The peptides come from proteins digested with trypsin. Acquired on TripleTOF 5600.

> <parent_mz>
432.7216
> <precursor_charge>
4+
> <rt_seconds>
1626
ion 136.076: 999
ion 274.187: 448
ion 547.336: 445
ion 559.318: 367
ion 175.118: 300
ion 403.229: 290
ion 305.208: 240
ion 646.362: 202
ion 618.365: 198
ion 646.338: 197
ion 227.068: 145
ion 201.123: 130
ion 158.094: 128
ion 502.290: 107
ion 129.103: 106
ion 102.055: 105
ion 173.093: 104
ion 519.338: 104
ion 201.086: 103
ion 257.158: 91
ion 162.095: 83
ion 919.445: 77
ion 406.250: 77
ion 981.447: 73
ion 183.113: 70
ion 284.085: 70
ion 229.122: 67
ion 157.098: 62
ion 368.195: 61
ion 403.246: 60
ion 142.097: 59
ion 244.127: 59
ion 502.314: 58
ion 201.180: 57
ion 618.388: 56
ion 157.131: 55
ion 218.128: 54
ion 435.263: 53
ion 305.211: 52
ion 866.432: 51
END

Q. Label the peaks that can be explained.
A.
- Imm-Y, 136.076
- y2, 274.187
- b2, 547.336
- y5, 559.318
- y1, 175.118
- y3, 403.229
- y6, 646.362
- y1-17, 158.094
- y4, 502.290
- int. GV-28, 129.103
- Imm-E, 102.055
- int. AE-28, 173.093
- a2, 519.338
- int. AE, 201.086
- y2-17, 257.158
- y9, 981.447
- int. GV, 157.098
- int. SGV, 244.127
- whole tag, 305.211
- y8, 866.432

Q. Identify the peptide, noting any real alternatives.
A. (itraq8)-ELAEDGYSGVEVR (prob. 99%)

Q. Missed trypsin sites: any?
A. No, none.

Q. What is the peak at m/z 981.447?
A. The signal at m/z 981.447 is annotated y9: the last 9 residues (DGYSGVEVR), charge 1+.

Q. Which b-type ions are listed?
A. b2.

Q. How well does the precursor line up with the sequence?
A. The mass error is -6.2 ppm, as the calculated m/z is 432.7243.